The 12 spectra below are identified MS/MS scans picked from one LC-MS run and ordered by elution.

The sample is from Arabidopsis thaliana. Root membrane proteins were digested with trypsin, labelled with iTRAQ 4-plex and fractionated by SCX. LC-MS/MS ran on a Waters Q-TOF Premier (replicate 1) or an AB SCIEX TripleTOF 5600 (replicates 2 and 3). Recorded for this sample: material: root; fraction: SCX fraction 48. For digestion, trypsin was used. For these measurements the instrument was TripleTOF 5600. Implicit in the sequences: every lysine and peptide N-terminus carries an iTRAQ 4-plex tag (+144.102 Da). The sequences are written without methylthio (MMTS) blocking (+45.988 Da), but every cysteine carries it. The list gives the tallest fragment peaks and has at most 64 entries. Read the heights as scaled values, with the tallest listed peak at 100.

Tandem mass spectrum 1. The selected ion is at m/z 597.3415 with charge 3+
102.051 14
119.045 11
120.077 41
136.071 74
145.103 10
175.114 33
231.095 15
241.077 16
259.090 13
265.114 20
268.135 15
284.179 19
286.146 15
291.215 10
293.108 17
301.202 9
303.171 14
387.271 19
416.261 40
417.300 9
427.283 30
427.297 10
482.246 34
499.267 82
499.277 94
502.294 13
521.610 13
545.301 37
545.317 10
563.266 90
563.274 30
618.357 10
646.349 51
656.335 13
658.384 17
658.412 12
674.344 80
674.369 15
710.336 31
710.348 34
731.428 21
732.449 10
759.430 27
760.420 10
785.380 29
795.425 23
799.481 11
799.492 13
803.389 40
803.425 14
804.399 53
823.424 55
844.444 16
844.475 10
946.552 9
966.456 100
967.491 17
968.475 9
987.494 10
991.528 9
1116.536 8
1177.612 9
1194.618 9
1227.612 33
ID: KPVGEFGEGVDIVR (good, 90%)
Formula: C75[13C]6H132N20[15N]2O23
Matched intensity: 8%
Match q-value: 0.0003
Peak identities: 175.114 -> y1+; 387.271 -> y3+; 502.294 -> y4+; 658.384 -> y6+; 844.444 -> y8+; 991.528 -> y9+; 417.300 -> b1+; 799.492 -> b5+; 946.552 -> b6+
Probably co-isolated: RM[+15.9949]DFIYEEELQR, charge 3, m/z 596.96; its peaks: 416.261 -> y3+; 545.301 -> y4+; 563.266 -> b3+; 674.344 -> y5+; 710.336 -> b4+; 803.389 -> y6+; 823.424 -> b5+

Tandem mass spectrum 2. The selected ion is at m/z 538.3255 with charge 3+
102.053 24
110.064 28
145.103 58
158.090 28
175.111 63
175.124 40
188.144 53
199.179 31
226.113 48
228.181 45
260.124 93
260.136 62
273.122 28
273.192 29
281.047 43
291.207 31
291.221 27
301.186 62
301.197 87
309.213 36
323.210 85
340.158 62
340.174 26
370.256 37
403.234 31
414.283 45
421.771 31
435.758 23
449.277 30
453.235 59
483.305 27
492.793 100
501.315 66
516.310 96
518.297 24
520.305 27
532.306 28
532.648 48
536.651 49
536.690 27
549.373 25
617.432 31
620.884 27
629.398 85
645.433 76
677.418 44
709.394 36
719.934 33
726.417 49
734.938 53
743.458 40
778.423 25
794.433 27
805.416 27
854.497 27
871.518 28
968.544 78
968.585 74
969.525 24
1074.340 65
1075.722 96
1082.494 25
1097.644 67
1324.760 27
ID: DLKPQNLLIDR (firm, 99%)
Formula: C66[13C]6H125N19[15N]2O20
Matched intensity: 31%
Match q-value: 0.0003
Peak identities: 403.234 -> y3+; 516.310 -> y4+; 629.398 -> y5+; 968.544 -> y8+; 620.884 -> y9++; 677.418 -> y10++; 260.136 -> b1+; 323.210 -> b3++; 492.793 -> b6++; 1097.644 -> b7+; 719.934 -> b10++; 158.090 -> y1-NH3+; 273.122 -> y2-NH3+; 726.417 -> y6-NH3+; 617.432 -> a3+; 532.648 -> precursor-NH3+++

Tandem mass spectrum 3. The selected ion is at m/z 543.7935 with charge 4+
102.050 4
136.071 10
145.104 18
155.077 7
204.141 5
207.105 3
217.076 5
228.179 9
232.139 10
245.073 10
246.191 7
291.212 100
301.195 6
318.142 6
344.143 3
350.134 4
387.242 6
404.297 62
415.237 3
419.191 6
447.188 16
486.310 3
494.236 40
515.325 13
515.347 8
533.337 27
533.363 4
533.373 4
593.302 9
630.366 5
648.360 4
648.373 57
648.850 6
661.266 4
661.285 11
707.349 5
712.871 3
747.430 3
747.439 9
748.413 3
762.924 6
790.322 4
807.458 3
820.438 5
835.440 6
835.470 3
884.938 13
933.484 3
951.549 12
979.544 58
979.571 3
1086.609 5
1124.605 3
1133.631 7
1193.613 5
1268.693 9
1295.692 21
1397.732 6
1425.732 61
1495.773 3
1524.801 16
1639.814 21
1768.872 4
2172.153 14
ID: SFDVNKPGYEVDEIK (firm, 99%)
Formula: C90[13C]9H154N21[15N]3O30
Matched intensity: 74%
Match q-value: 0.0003
Peak identities: 291.212 -> y1+; 404.297 -> y2+; 533.337 -> y3+; 648.373 -> y4+; 747.439 -> y5+; 1193.613 -> y9+; 232.139 -> b1+; 494.236 -> b3+; 593.302 -> b4+; 707.349 -> b5+; 979.544 -> b6+; 1133.631 -> b8+; 648.850 -> b9++; 1425.732 -> b10+; 1524.801 -> b11+; 1639.814 -> b12+; 1768.872 -> b13+; 884.938 -> b13++; 515.325 -> y3-H2O+; 630.366 -> y4-H2O+; 951.549 -> a6+; 1397.732 -> a10+; 2172.153 -> precursor+; 318.142 -> int(PGY); 344.143 -> int(EVD); 350.134 -> int(GYE); 447.188 -> int(PGYE); 661.285 -> int(PGYEVD)

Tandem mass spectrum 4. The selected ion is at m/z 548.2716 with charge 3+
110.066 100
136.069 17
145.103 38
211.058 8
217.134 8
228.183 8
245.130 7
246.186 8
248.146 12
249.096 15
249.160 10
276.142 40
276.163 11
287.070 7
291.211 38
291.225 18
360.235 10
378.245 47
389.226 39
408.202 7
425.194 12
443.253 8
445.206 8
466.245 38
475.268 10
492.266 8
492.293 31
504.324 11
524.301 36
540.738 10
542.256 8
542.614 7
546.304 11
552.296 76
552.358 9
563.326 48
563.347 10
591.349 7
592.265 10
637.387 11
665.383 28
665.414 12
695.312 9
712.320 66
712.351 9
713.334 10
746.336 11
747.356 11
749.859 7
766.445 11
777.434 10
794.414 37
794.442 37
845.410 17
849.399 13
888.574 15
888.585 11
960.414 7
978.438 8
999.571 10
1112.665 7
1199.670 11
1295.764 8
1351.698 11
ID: MLYIEHCANSK (firm, 99%)
Formula: C65[13C]6H115N17[15N]2O19S3
Matched intensity: 45%
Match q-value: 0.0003
Peak identities: 291.211 -> y1+; 378.245 -> y2+; 492.293 -> y3+; 563.326 -> y4+; 712.320 -> y5+; 849.399 -> y6+; 425.194 -> y6++; 978.438 -> y7+; 552.296 -> b3+; 665.383 -> b4+; 794.414 -> b5+; 466.245 -> b6++; 540.738 -> b7++; 360.235 -> y2-H2O+; 475.268 -> y3-NH3+; 546.304 -> y4-NH3+; 960.414 -> y7-H2O+; 524.301 -> a3+; 637.387 -> a4+

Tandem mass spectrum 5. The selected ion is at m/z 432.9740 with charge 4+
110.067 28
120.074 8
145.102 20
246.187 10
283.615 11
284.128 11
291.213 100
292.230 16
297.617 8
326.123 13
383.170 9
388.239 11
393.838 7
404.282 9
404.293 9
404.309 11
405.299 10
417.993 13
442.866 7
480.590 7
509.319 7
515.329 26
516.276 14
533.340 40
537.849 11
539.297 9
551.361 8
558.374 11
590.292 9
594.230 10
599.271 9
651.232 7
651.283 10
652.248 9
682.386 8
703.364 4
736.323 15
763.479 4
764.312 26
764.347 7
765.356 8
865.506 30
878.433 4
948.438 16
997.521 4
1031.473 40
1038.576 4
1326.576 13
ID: YCHGLLATM[+15.9949]ELK (firm, 99%)
Formula: C70[13C]6H125N17[15N]2O20S3
Matched intensity: 39%
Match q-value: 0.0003
Peak identities: 291.213 -> y1+; 404.293 -> y2+; 533.340 -> y3+; 594.230 -> b3+; 297.617 -> b3++; 326.123 -> b4++; 764.347 -> b5+; 948.438 -> b7+; 515.329 -> y3-H2O+; 1031.473 -> b8-H2O+

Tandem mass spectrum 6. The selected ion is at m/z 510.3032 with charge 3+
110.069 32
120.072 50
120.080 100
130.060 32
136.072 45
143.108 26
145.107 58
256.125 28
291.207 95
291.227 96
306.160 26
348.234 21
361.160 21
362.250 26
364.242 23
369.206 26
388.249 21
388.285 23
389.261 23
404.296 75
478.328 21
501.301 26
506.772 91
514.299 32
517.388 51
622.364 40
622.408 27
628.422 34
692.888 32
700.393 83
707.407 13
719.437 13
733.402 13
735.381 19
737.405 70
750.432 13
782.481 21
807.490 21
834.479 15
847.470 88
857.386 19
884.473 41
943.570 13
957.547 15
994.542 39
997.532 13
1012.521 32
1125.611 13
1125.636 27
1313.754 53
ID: HLNLDFQLIK (good, 90%)
Formula: C66[13C]6H117N17[15N]2O17
Matched intensity: 34%
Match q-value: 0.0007
Peak identities: 404.296 -> y2+; 517.388 -> y3+; 737.405 -> b5+; 369.206 -> b5++; 884.473 -> b6+; 1012.521 -> b7+; 506.772 -> b7++; 1125.611 -> b8+; 628.422 -> y4-NH3+; 388.249 -> y5-NH3++; 994.542 -> b7-H2O+; 110.069 -> imm H; 120.080 -> imm F

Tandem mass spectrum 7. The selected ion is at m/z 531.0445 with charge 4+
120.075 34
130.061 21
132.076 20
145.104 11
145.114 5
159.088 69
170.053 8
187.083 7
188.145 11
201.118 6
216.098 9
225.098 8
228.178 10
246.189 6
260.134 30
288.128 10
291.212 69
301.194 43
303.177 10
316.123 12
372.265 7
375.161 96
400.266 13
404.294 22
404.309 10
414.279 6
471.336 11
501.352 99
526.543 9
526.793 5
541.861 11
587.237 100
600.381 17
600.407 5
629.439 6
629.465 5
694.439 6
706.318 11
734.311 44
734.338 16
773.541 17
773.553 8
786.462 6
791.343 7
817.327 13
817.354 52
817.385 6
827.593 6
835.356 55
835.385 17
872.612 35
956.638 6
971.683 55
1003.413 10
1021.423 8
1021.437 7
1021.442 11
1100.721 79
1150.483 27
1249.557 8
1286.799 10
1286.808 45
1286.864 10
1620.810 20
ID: DDPDFTWEVVKPLK (firm, 99%)
Formula: C91[13C]9H153N20[15N]3O27
Matched intensity: 65%
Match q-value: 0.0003
Peak identities: 291.212 -> y1+; 404.294 -> y2+; 501.352 -> y3+; 773.553 -> y4+; 872.612 -> y5+; 971.683 -> y6+; 1100.721 -> y7+; 1286.808 -> y8+; 694.439 -> y9++; 260.134 -> b1+; 375.161 -> b2+; 587.237 -> b4+; 734.311 -> b5+; 835.356 -> b6+; 1021.437 -> b7+; 1150.483 -> b8+; 1249.557 -> b9+; 1620.810 -> b11+; 541.861 -> y7-H2O++; 817.354 -> b6-H2O+; 1003.413 -> b7-H2O+; 706.318 -> a5+; 526.543 -> precursor-H2O++++; 526.793 -> precursor-NH3++++; 600.381 -> int(EVVK)

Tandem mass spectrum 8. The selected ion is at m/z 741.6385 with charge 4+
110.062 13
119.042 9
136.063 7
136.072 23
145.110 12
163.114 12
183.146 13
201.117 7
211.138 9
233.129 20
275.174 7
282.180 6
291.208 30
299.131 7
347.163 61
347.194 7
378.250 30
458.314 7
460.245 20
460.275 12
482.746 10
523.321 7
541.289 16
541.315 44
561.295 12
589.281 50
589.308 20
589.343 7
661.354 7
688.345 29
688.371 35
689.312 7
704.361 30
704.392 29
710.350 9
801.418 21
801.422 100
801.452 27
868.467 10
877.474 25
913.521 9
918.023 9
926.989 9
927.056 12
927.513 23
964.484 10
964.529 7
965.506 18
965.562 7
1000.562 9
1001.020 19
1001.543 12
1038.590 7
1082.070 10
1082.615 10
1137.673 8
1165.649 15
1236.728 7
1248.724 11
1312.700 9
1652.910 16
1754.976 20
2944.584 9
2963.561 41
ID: SDLEVPIAIRPTSETVM[+15.9949]YPYYSK (firm, 98%)
Formula: C129[13C]6H211N29[15N]2O41S
Matched intensity: 39%
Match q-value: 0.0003
Peak identities: 378.250 -> y2+; 541.315 -> y3+; 704.361 -> y4+; 801.422 -> y5+; 964.484 -> y6+; 482.746 -> y6++; 347.163 -> b2+; 460.245 -> b3+; 688.371 -> b5+; 1082.615 -> b9+; 1652.910 -> b14+; 877.474 -> b15++; 1082.070 -> b18++; 868.467 -> b15-H2O++; 918.023 -> b16-H2O++; 282.180 -> int(PIA); 145.110 -> intact tag

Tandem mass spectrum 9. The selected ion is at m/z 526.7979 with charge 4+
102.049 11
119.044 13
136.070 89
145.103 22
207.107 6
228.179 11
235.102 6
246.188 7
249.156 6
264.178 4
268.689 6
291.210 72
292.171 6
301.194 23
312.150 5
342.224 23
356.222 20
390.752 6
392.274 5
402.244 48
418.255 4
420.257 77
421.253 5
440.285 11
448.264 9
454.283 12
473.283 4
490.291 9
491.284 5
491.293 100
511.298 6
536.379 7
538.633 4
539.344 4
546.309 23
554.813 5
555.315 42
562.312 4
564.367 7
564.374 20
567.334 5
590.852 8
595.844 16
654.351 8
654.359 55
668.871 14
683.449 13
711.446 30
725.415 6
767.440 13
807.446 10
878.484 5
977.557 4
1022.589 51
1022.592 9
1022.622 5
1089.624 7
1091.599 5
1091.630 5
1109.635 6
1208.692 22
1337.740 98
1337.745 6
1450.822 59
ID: FKFPVDSVELYAEK (firm, 99%)
Formula: C92[13C]9H154N19[15N]3O26
Matched intensity: 64%
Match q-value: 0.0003
Peak identities: 291.210 -> y1+; 420.257 -> y2+; 491.293 -> y3+; 654.359 -> y4+; 767.440 -> y5+; 564.374 -> b2+; 711.446 -> b3+; 356.222 -> b3++; 454.283 -> b5++; 1022.592 -> b6+; 1109.635 -> b7+; 555.315 -> b7++; 1208.692 -> b8+; 1337.740 -> b9+; 1450.822 -> b10+; 807.446 -> b11++; 402.244 -> y2-H2O+; 473.283 -> y3-H2O+; 878.484 -> y6-H2O+; 977.557 -> y7-H2O+; 1091.599 -> b7-H2O+; 546.309 -> b7-H2O++; 595.844 -> b8-H2O++; 264.178 -> a1+; 536.379 -> a2+; 683.449 -> a3+

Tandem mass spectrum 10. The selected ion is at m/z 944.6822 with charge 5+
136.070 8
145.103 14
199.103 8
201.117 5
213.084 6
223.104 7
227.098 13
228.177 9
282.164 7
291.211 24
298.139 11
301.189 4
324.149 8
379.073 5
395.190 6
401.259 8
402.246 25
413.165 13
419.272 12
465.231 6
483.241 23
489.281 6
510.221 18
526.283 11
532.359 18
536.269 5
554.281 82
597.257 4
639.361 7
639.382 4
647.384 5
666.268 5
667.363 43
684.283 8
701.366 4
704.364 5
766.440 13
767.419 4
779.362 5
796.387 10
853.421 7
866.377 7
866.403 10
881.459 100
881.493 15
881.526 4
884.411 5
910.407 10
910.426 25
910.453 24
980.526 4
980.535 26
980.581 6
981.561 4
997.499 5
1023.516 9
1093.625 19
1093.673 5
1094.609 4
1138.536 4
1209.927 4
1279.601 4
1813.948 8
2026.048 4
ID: HSNALVDVLPPEADSSISLLSQSEKPDVSYNDIGGCDIQK (good, 90%)
Formula: C194[13C]9H328N51[15N]3O70S2
Matched intensity: 64%
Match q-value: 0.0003
Peak identities: 291.211 -> y1+; 419.272 -> y2+; 532.359 -> y3+; 647.384 -> y4+; 796.387 -> y5+; 910.426 -> y7+; 1023.516 -> y8+; 1138.536 -> y9+; 282.164 -> b1+; 483.241 -> b3+; 554.281 -> b4+; 667.363 -> b5+; 766.440 -> b6+; 881.459 -> b7+; 980.526 -> b8+; 1093.625 -> b9+; 402.246 -> y2-NH3+; 779.362 -> y5-NH3+; 465.231 -> b3-H2O+; 536.269 -> b4-H2O+; 526.283 -> a4+; 298.139 -> int(PEA); 379.073 -> int(GGCD); 395.190 -> int(PPEA); 413.165 -> int(PEAD); 489.281 -> int(SEK); 510.221 -> int(PPEAD)

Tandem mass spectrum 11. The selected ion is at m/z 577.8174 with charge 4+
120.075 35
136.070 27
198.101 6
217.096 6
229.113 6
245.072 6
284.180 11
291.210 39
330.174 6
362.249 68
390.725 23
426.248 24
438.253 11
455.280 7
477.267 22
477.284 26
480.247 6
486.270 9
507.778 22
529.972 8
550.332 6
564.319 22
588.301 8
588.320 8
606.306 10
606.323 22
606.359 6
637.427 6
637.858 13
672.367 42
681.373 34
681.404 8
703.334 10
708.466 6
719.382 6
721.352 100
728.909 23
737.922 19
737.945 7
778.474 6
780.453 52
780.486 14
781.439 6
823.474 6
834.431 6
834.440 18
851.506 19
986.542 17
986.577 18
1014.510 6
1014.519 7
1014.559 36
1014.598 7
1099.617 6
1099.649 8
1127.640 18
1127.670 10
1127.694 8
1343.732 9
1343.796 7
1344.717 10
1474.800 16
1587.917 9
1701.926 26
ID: RPGPIDAYLFSLIDEDAK (firm, 99%)
Formula: C100[13C]6H166N24[15N]2O31
Matched intensity: 64%
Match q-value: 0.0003
Taxon: Arabidopsis thaliana
Peak identities: 291.210 -> y1+; 362.249 -> y2+; 477.284 -> y3+; 606.323 -> y4+; 721.352 -> y5+; 834.431 -> y6+; 455.280 -> b3+; 780.453 -> b6+; 390.725 -> b6++; 426.248 -> b7++; 1014.559 -> b8+; 507.778 -> b8++; 1127.640 -> b9+; 564.319 -> b9++; 637.858 -> b10++; 681.373 -> b11++; 1474.800 -> b12+; 737.922 -> b12++; 1587.917 -> b13+; 588.320 -> y4-H2O+; 703.334 -> y5-H2O+; 438.253 -> b3-NH3+; 1343.732 -> b11-H2O+; 1344.717 -> b11-NH3+; 672.367 -> b11-H2O++; 728.909 -> b12-H2O++; 1099.649 -> a9+; 480.247 -> int(PGPID)

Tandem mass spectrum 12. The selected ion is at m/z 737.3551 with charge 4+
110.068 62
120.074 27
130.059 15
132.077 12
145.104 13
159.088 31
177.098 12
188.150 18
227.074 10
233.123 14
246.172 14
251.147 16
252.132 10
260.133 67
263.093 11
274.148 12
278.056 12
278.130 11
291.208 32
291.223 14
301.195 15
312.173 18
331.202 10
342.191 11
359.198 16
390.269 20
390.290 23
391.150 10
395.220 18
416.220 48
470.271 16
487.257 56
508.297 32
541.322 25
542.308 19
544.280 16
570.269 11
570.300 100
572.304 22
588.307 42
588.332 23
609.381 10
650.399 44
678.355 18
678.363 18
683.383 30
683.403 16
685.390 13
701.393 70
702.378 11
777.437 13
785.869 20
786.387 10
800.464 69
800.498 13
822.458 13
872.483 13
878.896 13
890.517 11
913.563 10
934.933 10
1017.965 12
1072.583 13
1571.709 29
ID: DVGATLVICQWGFDDEANHLLM[+15.9949]HR (firm, 99%)
Formula: C125[13C]3H196N35[15N]O38S3
Matched intensity: 45%
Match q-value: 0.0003
Peak identities: 312.173 -> y2+; 572.304 -> y4+; 685.390 -> y5+; 785.869 -> y13++; 878.896 -> y14++; 260.133 -> b1+; 359.198 -> b2+; 416.220 -> b3+; 487.257 -> b4+; 588.307 -> b5+; 701.393 -> b6+; 800.464 -> b7+; 913.563 -> b8+; 508.297 -> y4-CH4SO+; 872.483 -> y7-CH4SO+; 570.300 -> b5-H2O+; 683.383 -> b6-H2O+; 251.147 -> int(HL)